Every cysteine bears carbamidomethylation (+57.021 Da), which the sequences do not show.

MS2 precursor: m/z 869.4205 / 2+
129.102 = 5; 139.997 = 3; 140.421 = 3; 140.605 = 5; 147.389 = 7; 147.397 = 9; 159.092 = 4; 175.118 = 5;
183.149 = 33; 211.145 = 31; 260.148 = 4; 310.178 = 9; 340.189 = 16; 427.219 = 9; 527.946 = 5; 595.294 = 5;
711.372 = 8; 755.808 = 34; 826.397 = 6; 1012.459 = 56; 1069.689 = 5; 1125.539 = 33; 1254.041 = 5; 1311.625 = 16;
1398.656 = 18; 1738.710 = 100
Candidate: PLESWIADDTKGDYK
Certainty: very strong
Not ruled out: nothing close
Mods: none
Molecular formula: C78H116N18O27
Precursor mass error: +0.4 ppm
Share of listed intensity explained: 57%
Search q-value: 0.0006
Precursor neutral mass: 1736.826 Da
Residues the ladder does not order: P1-L2, A7-D8, T10-D13, Y14-K15
Peak identities: {"1012.459": "y9+", "1125.539": "y10+", "183.149": "a2+", "211.145": "b2+", "1398.656": "y12+", "1311.625": "y11+", "340.189": "b3+", "427.219": "b4+", "310.178": "y2+", "711.372": "y6+", "826.397": "y7+", "595.294": "b5-H2O+", "129.102": "y1-H2O+", "159.092": "imm W"}

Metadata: Species in the dataset: Spodoptera frugiperda and Trichoplusia ni. Conditions of this sample: strain: High Five; material: cells; extract: tryptic peptides, high pH reversed-phase prefractionated; method: MaxQuant Andromeda peak list, HCD FTMS. Protease used: trypsin. Fragment m/z values are singly charged equivalents where a charge could be assigned, and as recorded otherwise.